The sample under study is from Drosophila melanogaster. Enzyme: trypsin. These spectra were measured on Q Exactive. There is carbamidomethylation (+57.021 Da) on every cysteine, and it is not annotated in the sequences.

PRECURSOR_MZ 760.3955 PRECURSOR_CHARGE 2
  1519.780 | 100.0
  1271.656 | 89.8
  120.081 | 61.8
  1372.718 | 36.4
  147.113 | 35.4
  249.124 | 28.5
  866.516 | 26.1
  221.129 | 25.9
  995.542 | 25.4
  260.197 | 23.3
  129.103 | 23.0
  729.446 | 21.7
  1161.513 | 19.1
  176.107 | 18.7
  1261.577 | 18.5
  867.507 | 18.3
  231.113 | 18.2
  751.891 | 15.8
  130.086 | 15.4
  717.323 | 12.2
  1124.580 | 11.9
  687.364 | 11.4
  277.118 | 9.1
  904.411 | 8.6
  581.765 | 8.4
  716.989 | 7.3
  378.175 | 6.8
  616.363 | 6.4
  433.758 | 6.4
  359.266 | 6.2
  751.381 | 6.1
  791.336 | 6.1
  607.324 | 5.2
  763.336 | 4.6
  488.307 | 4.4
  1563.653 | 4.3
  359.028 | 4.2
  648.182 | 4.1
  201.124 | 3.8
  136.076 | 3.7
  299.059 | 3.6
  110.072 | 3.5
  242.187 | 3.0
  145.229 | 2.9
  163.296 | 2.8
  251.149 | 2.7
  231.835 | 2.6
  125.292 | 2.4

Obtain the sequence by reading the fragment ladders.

The precursor sits at m/z 760.3955 with charge 2+, so the neutral mass is 1518.776 Da.

y series, C-terminal residue first, counted from water plus a proton (19.018):
y1 147.113: +128.095 = K
y2 260.197: +113.084 = L/I
y3 359.266: +99.069 = V
y4 488.307: +129.041 = E
y5 616.363: +128.056 = Q
y6 729.446: +113.083 = L/I
y7 866.516: +137.070 = H
y8 995.542: +129.026 = E
y9 1124.580: +129.038 = E
y10 1271.656: +147.076 = F
y11 1372.718: +101.062 = T
The last y ion falls 147.07 short of MH+, which corresponds to F

b ions: N-terminus first, starting mass one proton (1.007):
b2 249.124: +248.117 = possibly F + T (order not shown)
b(n) 791.336: +542.212 = an unresolved gap
b(n) 904.411: +113.075 = L/I
b(n) 1161.513: +257.102 = possibly A + W, or C(+57.02) + P, or E + Q (order not shown)
From the final b ion to the full peptide (MH+, water subtracted): 340.26 = an unresolved gap

The matching peptide is FTFEEHLQEVIK; 1518.772 Da is its calculated mass. Telling L from I takes more than these masses.

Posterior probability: 99%
Peak annotations:
147.113,y1
260.197,y2
359.266,y3
488.307,y4
616.363,y5
729.446,y6
866.516,y7
433.758,y7^2
995.542,y8
1124.580,y9
1271.656,y10
1372.718,y11
249.124,b2
791.336,b6
904.411,b7
1161.513,b9
129.103,y1-H2O
130.086,y1-NH3
242.187,y2-H2O
231.113,b2-H2O
378.175,b3-H2O
221.129,a2
763.336,a6
751.381,prec-H2O^2
751.891,prec-NH3^2
1519.780,prec
251.149,internal HL
277.118,internal FE
110.072,immonium H
120.081,immonium F